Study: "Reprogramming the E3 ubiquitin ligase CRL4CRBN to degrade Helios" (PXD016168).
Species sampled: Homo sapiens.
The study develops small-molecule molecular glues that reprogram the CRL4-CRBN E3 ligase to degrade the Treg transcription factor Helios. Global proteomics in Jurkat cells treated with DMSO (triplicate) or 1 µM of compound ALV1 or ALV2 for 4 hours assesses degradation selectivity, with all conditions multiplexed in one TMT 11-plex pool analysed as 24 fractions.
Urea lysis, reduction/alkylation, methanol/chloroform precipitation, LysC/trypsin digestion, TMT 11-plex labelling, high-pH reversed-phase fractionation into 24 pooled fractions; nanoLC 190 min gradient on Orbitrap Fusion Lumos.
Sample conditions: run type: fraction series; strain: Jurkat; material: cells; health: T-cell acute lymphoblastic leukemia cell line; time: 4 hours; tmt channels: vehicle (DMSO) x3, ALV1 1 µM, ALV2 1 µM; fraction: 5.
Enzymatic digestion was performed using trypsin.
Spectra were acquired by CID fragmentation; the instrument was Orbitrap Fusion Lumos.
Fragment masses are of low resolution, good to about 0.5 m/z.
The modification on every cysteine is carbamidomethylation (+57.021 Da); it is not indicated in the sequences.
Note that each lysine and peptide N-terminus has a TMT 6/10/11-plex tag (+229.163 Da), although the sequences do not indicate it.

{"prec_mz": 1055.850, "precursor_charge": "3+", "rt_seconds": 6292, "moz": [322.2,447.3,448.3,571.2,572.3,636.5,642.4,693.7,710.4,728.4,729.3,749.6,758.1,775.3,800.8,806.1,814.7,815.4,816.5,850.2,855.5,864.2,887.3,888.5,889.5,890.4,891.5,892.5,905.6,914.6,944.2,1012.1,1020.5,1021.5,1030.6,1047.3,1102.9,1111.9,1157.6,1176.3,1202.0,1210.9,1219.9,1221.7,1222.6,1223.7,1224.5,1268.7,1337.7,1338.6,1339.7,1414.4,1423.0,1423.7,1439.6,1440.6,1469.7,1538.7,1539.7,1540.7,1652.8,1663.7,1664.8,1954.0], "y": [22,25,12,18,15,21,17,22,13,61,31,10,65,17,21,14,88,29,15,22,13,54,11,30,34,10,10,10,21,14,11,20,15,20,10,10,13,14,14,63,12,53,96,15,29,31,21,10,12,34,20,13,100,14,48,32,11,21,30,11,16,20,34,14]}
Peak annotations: y2 322.2; b9^2 636.5; b10^2 693.7; b5-H2O or y6-H2O 710.4; y6 728.4; y6 isotope 729.3; b11^2 758.1; b12^2 814.7; y7 815.4; y7 isotope 816.5; b13^2 864.2; b6 891.5; b14-H2O^2 905.6; b14^2 914.6; b7 1020.5; b18^2 1111.9; b8 1157.6; b19^2 1176.3; y21^2 or b20^2 1219.9; y12 1338.6; y12 isotope 1339.7; b24^2 1423.0; y13 1439.6; y13 isotope 1440.6; y14 1538.7; b16-H2O 1954.0
Assignment: GQVTLYEHNNELVTGSSYESPPPDFR (99%)
Elemental formula: C137[13C]4H210N35[15N]O47
Calculated mass: 3164.5254 Da
Share of listed intensity explained: 57%
Bonds covered: 13 of 25
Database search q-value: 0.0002
Neutral mass: 3164.528 Da